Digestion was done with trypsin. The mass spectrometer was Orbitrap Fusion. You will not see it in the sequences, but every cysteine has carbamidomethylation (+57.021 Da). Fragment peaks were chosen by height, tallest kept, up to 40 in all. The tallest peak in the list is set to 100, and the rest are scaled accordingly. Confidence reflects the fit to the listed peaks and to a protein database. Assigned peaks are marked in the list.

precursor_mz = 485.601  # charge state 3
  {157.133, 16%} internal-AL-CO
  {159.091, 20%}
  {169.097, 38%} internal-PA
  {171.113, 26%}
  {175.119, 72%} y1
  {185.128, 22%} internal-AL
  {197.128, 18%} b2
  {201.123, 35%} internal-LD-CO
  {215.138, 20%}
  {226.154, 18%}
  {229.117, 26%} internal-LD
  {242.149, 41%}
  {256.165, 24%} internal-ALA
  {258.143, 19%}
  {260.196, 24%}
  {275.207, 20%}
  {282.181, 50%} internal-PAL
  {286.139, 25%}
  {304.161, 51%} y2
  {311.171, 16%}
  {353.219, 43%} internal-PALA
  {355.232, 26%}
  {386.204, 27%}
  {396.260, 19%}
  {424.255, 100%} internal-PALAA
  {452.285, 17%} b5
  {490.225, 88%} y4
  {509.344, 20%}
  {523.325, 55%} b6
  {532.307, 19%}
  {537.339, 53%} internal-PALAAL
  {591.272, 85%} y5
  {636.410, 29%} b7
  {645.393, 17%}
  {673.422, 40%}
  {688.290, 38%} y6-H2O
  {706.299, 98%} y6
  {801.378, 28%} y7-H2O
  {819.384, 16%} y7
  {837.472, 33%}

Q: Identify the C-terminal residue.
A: Residue: arginine (R).

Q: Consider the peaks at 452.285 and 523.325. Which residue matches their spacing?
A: Between the peaks lies a gap of 71.040, matching alanine (A), for which the residue mass is 71.037.

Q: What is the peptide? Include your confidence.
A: VPALAALLDTGEER
Certainty: 99%
Could also be: none close

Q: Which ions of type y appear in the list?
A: y1, y2, y4, y5, y6 and y7.